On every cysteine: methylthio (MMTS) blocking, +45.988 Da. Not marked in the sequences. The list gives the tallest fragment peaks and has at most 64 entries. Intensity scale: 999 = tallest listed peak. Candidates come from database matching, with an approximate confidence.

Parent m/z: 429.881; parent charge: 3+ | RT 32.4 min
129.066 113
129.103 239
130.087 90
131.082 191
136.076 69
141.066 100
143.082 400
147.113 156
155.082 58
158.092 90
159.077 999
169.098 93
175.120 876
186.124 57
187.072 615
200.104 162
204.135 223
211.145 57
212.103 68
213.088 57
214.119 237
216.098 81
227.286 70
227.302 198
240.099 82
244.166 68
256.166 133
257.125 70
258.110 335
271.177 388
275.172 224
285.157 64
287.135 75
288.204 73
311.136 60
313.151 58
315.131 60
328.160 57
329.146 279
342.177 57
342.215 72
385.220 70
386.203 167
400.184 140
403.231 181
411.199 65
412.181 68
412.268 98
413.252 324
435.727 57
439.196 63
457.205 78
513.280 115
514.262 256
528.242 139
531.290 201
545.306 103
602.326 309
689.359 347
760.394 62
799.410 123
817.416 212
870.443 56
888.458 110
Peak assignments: 129.066: int AG, 129.103: y1-H2O, 130.087: y1-NH3, 143.082: int AA, 147.113: y1, 159.077: a2, 186.124: y2-H2O, 187.072: b2, 200.104: int AQ, 204.135: y2, 214.119: int AAA, 216.098: int GAS, 240.099: b3-H2O, 257.125: int QQ, 258.110: b3, 275.172: y3, 285.157: int AAAA, 287.135: int SAQ, 311.136: b4-H2O, 328.160: int AQQ, 329.146: b4, 385.220: y4-H2O, 386.203: y4-NH3, 400.184: b5, 403.231: y4, 435.727: y10-H2O 2+, 514.262: y5-NH3, 528.242: b7, 531.290: y5, 602.326: y6, 689.359: y7, 760.394: y8, 799.410: y9-H2O, 817.416: y9, 870.443: y10-H2O, 888.458: y10
Possible peptides:
1) DAAAAAGASAQQAGK 99%
Modifications: none
Backbone bonds with an ion: 13 of 14
Protein: Stress-induced protein KIN2 (KIN2, P31169)
Position in protein: 31-45
Protein's organism: Arabidopsis thaliana
Stretches of unproven order: D1-A2

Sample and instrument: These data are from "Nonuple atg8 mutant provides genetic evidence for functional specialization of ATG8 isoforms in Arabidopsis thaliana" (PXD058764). The sample analysed here came from Arabidopsis thaliana. The sample: strain: Col-0; material: seedlings, 7-day-old; extract: streptavidin pull-down of biotinylated proteins, on-bead trypsin digest. enzyme=trypsin. Instrument and fragmentation method: Orbitrap Exploris 480, HCD.